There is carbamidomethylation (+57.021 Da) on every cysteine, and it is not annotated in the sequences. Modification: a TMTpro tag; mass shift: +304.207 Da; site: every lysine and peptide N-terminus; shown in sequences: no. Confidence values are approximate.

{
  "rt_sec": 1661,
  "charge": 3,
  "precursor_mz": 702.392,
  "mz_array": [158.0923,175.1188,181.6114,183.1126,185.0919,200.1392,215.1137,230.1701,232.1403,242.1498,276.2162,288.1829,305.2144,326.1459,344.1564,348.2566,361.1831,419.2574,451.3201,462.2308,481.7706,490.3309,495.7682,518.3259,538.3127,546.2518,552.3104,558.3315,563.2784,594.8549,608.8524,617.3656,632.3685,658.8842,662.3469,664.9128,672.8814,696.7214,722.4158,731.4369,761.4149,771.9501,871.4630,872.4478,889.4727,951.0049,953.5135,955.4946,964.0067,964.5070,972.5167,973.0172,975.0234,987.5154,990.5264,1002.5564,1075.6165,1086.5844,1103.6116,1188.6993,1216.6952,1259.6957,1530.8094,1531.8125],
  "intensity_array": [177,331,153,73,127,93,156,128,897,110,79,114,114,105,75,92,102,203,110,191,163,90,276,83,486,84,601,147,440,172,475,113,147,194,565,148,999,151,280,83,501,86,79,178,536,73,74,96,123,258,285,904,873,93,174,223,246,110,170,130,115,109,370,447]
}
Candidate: NRPSSGSLIQVVTTEGR 99%
Modifications: only the fixed ones
Molecular formula: C82[13C]7H154N26[15N]2O30
Bonds covered: 13 of 16
From protein: Dihydropteridine reductase (QDPR, P09417)
Position in protein: 220-236
Species: Homo sapiens
Measured neutral mass: 2104.154 Da
Peak annotations: 672.8814 b10(2+), 232.1403 y2, 552.3104 b8(2+), 662.3469 y6, 889.4727 y8, 761.4149 y7, 608.8524 b9(2+), 1531.8125 y15 isotope, 563.2784 y5, 1530.8094 y15, 175.1188 y1, 972.5167 b7-18, 722.4158 b11(2+), 495.7682 b7(2+), 1075.6165 a8, 1002.5564 y9, 419.2574 b1, 462.2308 y4, 872.4478 y8-17, 158.0923 y1-17, 990.5264 b7, 1103.6116 b8, 215.1137 y2-17, 696.7214 precursor-17(3+), 1188.6993 a9, 185.0919 PS internal, 1216.6952 b9, 288.1829 b2(2+), 305.2144 cleaved tag, 242.1498 IQ internal, 1086.5844 b8-17, 1259.6957 y12, 361.1831 y3, 771.9501 b12(2+), 546.2518 y5-17, 871.4630 y8-18, 344.1564 y3-17

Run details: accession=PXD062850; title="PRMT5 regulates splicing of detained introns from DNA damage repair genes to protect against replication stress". Source species: Homo sapiens. The sample: material: Merkel cell carcinoma cells. Protease used: trypsin. The mass spectrometer used was Orbitrap Eclipse, with HCD as the fragmentation method.